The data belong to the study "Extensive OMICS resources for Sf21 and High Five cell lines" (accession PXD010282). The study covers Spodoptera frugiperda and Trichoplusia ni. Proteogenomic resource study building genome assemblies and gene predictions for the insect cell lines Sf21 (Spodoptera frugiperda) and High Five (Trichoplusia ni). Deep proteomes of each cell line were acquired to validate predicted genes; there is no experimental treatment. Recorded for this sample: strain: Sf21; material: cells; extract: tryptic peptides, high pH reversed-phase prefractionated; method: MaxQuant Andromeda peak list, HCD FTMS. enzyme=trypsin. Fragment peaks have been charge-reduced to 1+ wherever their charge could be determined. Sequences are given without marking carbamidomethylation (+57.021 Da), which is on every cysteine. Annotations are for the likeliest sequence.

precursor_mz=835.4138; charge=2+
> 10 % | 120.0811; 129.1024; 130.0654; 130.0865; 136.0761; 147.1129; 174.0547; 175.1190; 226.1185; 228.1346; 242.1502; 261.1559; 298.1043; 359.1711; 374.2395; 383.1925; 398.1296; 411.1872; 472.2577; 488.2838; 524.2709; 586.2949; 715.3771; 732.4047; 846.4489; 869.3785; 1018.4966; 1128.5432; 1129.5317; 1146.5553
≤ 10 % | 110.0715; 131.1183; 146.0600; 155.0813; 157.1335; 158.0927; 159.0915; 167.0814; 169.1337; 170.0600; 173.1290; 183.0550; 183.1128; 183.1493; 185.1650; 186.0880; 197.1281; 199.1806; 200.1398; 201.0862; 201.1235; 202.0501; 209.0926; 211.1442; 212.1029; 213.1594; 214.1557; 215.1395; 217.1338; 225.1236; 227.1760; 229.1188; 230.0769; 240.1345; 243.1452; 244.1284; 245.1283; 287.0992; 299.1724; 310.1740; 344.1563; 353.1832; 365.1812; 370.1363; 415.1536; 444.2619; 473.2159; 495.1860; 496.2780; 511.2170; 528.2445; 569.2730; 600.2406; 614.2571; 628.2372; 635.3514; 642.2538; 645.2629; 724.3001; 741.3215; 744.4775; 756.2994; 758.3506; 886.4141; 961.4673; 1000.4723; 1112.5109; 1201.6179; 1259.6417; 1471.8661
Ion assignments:
ion	m/z
y1	147.1129
y2	261.1559
y3	374.2395
y4	488.2838
y5	635.3514
y6	732.4047
y7	846.4489
y8	961.4673
y9	1018.4966
y10	1146.5553
y11	1259.6417
b3	298.1043
b4	411.1872
b5	524.2709
y1-H2O	129.1024
y1-NH3	130.0865
y2-H2O	243.1452
y2-NH3	244.1284
y6-NH3	715.3771
y10-H2O	1128.5432
y10-NH3	1129.5317
a4	383.1925
a5	496.2780
int QG-CO	158.0927
int QG	186.0880
int LL-CO	199.1806
int NI-CO	200.1398
int NP	212.1029
int LQ-CO	214.1557
int PF-CO	217.1338
int LL	227.1760
int NI	228.1346
int DN	230.0769
int LQ	242.1502
int PF	245.1283
int GDN	287.0992
int LQG	299.1724
int NPF	359.1711
int PFNI	472.2577
int NPFN	473.2159
int PFNIN	586.2949
F immonium	120.0811
Assignment: [Gln->pyro-Glu]-QDALLQGDNPFNINK (99%)
Backbone bonds with an ion: 12 of 14
Protein: SFRICE_003505 (SFRICE_003505, A0A2H1VCY3)
Organism: Spodoptera frugiperda
Neutral mass: 1668.813 Da